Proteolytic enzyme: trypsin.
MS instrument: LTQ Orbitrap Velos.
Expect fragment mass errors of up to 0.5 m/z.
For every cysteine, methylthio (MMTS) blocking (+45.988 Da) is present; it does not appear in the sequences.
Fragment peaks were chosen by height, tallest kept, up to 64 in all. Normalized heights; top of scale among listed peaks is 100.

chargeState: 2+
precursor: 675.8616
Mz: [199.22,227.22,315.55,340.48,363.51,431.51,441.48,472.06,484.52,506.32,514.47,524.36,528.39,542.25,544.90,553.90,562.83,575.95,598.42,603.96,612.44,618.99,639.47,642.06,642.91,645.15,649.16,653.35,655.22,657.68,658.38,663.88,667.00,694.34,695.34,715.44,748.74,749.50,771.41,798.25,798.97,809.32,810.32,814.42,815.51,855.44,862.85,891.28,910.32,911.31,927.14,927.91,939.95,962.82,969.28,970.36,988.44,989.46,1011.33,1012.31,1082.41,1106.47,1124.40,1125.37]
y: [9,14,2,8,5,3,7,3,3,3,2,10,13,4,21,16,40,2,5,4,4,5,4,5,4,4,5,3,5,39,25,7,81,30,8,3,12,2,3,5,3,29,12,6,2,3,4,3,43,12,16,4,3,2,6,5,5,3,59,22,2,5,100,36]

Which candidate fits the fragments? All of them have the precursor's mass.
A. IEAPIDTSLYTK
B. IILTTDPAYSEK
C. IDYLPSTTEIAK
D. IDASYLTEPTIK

B; IILTTDPAYSEK.

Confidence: near certain, 99%
Fragment assignments:
m/z 199.22: a2
m/z 227.22: b2
m/z 340.48: b3
m/z 441.48: b4
m/z 506.32: y9++
m/z 514.47: a5
m/z 524.36: b5-H2O
m/z 542.25: b5
m/z 553.90: y10-H2O++
m/z 562.83: y10++
m/z 639.47: b6-H2O
m/z 657.68: b6
m/z 667.00: p-H2O++
m/z 694.34: y6
m/z 695.34: y6 M+1
m/z 809.32: y7
m/z 810.32: y7 M+1
m/z 910.32: y8
m/z 911.31: y8 M+1
m/z 988.44: b9
m/z 989.46: b9 M+1
m/z 1011.33: y9
m/z 1012.31: y9 M+1
m/z 1106.47: y10-H2O
m/z 1124.40: y10
m/z 1125.37: y10 M+1